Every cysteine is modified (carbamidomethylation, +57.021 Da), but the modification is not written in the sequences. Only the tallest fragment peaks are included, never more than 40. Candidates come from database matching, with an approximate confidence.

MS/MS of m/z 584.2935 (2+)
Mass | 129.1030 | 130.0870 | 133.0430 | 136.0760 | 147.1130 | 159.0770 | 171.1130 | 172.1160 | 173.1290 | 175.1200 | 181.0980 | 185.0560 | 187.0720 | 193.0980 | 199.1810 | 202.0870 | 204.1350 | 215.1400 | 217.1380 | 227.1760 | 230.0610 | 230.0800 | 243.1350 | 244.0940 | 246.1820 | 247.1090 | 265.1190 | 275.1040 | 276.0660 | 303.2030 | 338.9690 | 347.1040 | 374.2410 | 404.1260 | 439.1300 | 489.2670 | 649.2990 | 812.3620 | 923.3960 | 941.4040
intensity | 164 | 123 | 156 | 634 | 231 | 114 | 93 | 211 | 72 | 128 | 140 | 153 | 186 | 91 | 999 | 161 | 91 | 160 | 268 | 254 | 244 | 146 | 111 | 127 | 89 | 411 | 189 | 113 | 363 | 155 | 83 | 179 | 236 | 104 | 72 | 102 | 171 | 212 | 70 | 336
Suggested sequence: LLEYCDAGVK
Match probability: 0.99
Elemental formula: C51H82N12O17S; Calculated mass: 1166.5642 Da; Bond coverage: 8 of 9; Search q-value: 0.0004; From protein: Formyltetrahydrofolate dehydrogenase (MGAL_10B056809, A0A8B6EE15); Stretches of unproven order: none
Matched peaks: y1 at 147.1130 | y2 at 246.1820 | y3 at 303.2030 | y4 at 374.2410 | y5 at 489.2670 | y6 at 649.2990 | y7 at 812.3620 | y8 at 941.4040 | b2 at 227.1760 | y1-H2O at 129.1030 | y1-NH3 at 130.0870 | y8-H2O at 923.3960 | a2 at 199.1810 | int(DA-CO) at 159.0770 | int(DA) at 187.0720 | int(LE-CO) at 215.1400 | int(LE) at 243.1350 | int(DAG) at 244.0940 | int(CD) at 276.0660 | int(CDA) at 347.1040 | int(CDAG) at 404.1260 | int(YCD) at 439.1300 | imm. C(cam) at 133.0430 | imm. Y at 136.0760

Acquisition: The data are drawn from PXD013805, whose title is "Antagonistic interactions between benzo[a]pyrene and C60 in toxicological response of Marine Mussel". Taxon: Mytilus galloprovincialis. Marine mussels were exposed for 3 days to benzo[a]pyrene, fullerene (nC60) or mixtures of benzo[a]pyrene with 1 mg/L nC60, against a DMSO vehicle control, to study the interaction of the two contaminants. Label-free shotgun proteomics of digestive gland tissue (3 pooled mussels per replicate) was used alongside DNA damage biomarkers and chemical uptake measurements. Cleavage enzyme: trypsin. Spectra were acquired on LTQ Orbitrap Velos.